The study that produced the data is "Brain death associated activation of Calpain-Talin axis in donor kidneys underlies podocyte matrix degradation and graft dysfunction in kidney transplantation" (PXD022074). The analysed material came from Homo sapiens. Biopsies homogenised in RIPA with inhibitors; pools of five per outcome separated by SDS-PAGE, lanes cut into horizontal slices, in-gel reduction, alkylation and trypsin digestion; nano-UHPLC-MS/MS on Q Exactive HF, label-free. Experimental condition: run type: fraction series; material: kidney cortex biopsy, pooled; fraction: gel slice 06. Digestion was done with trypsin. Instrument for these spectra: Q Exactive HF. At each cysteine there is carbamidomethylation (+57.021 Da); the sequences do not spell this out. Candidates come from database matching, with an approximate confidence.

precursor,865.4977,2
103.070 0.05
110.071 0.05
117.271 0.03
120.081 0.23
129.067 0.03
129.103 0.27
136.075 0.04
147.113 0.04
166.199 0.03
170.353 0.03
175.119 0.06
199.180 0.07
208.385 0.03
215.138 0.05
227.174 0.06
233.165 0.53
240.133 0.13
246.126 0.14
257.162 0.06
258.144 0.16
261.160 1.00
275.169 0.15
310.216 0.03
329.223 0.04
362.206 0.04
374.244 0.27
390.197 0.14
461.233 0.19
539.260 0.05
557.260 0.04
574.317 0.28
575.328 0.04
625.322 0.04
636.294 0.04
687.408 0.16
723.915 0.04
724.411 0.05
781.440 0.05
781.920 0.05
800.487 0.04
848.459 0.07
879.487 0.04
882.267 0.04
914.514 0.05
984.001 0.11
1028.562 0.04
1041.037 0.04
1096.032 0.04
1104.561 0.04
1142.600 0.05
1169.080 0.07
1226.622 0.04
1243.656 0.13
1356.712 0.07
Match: IFLLTNNNLLLADQK [0.99]
Modified residues: none
Theoretical neutral mass: 1728.9774 Da
Error: +2.0 ppm
Intensity explained: 71%
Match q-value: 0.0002
Species: Homo sapiens
Measured neutral mass: 1728.981 Da
Fragment annotation: 147.11 [y1], 275.17 [y2], 390.20 [y3], 461.23 [y4], 574.32 [y5], 687.41 [y6], 800.49 [y7], 914.51 [y8], 1028.56 [y9], 1142.60 [y10], 1243.66 [y11], 261.16 [b2], 374.24 [b3], 129.10 [y1-H2O], 257.16 [y2-H2O], 258.14 [y2-NH3], 1226.62 [y11-NH3], 233.17 [a2], 199.18 [internal LL-CO], 215.14 [internal LT], 227.17 [internal LL], 120.08 [imm(F)]